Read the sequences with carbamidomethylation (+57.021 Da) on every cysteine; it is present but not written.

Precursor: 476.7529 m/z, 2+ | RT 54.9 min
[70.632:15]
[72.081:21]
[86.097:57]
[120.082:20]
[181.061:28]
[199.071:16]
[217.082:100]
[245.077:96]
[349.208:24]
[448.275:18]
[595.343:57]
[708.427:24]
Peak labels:
217.082 → a2
245.077 → b2
595.343 → y5
86.097 → immonium L/I
708.427 → y6
349.208 → y3
72.081 → immonium V
120.082 → immonium F
448.275 → y4
Suggested sequence: DELFVTTK
Reliability: 99%
Error: -0.1 ppm
Bonds covered: 4 of 7
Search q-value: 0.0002
Precursor neutral mass: 951.491 Da

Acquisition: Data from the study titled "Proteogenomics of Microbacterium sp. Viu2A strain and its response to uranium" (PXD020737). Biological source: Microbacterium sp. Proteolytic enzyme: trypsin. For these measurements the instrument was Q Exactive HF.